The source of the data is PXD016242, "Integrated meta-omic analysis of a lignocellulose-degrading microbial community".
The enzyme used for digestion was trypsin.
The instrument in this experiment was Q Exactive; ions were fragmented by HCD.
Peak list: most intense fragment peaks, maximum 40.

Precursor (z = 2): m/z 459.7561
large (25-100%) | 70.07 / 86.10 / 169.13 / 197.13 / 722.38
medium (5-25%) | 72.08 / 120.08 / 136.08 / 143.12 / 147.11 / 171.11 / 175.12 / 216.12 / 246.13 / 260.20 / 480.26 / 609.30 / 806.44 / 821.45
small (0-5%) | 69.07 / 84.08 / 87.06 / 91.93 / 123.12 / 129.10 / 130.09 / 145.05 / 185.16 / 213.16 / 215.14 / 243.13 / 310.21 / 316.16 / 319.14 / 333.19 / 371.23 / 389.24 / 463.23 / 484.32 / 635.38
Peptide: PVLEFGTR
Conf.: 0.99
Molecular formula: C42H67N11O12
Mass error: +0.6 ppm
Share of listed intensity explained: 81%
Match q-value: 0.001
Taxon: Acetivibrio thermocellus
Neutral mass: 917.498 Da
Interpreted peaks: P immonium (70.07), a2 (169.13), L/I immonium (86.10), y6 (722.38), b2 (197.13), y5 (609.30), y4 (480.26), y7 (821.45), V immonium (72.08), y1 (175.12), F immonium (120.08), y3 (333.19), internal VL-CO (185.16), y4-NH3 (463.23), internal LE (243.13), y3-NH3 (316.16), b3 (310.21), internal VL (213.16), internal LE-CO (215.14)